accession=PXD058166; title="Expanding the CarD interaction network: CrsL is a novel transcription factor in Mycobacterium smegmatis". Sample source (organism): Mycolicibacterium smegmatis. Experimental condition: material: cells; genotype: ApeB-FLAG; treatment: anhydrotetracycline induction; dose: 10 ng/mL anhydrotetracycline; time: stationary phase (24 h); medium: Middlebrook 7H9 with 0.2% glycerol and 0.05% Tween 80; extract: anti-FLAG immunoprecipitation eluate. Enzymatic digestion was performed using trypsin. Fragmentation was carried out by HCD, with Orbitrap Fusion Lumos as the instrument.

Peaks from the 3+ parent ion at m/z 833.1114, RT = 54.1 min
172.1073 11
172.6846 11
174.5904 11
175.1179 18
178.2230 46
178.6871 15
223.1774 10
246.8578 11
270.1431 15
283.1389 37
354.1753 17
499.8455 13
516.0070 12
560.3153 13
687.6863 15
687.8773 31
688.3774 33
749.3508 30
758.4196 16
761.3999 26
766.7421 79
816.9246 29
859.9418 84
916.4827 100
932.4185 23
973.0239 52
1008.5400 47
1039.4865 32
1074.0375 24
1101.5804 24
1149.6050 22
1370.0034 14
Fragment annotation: 175.1179 is y(1)+, 687.8773 is y(13)++, 859.9418 is y(17)++, 916.4827 is y(18)++, 973.0239 is y(19)++, 1149.6050 is y(23)++, 766.7421 is y(23)+++, 354.1753 is b(5)+, 1008.5400 is b(12)+, 172.1073 is a(3)+, 283.1389 is internal-PGQ, 688.3774 is y(13)++ isotope
Shortlist:
- AGAPGQALLSAADLAVGYRGGPVTER (very likely)
Theoretical neutral mass: 2496.3085 Da; Explained intensity: 58%; Bond coverage: 8 of 25; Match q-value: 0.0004; Protein match: ABC transporter related protein (MSMEI_6542, I7FVL1); Position in protein: 259-284; Taxon: Mycolicibacterium smegmatis; Measured neutral mass: 2496.312 Da; Residues the ladder does not order: A1-A3, P4-G5, Q6-A7, S10-A12, L14-E25